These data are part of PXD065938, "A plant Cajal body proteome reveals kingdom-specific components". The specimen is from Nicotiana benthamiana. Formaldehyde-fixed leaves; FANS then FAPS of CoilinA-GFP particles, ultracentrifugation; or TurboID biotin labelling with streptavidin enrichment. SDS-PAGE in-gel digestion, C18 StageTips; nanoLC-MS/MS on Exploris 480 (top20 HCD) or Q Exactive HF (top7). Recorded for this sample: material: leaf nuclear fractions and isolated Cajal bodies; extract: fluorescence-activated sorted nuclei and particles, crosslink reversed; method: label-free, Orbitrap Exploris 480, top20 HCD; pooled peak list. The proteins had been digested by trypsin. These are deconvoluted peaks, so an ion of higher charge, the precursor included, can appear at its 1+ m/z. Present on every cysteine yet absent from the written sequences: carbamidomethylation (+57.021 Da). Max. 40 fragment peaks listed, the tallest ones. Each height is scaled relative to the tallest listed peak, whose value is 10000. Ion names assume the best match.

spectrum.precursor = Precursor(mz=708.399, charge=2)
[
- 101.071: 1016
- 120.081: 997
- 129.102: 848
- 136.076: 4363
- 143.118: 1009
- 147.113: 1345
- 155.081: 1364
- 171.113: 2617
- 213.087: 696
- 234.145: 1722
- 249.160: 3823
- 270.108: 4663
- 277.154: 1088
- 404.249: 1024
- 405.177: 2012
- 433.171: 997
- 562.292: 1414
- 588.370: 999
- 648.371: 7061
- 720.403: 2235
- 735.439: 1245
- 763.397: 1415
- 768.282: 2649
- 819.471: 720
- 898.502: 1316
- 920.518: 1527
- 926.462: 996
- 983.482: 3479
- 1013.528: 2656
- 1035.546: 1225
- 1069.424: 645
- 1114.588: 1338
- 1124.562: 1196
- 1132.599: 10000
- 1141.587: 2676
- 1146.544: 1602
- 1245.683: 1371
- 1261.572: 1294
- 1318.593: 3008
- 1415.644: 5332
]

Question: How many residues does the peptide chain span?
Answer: Length: 13 residues.

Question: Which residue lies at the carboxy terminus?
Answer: It is arginine (R).

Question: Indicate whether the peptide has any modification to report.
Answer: No.

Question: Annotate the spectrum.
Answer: 720.403 (y6) | 819.471 (y7 +V) | 920.518 (y8 +T) | 1035.546 (y9 +D) | 1132.599 (y10 +P) | 1245.683 (y11 +L) | 171.113 (b2 +AV) | 1114.588 (y10-H2O) | 143.118 (a2) | 120.081 (F immonium)

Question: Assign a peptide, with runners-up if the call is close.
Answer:
1. AVLPDTVFEAVVR (99%)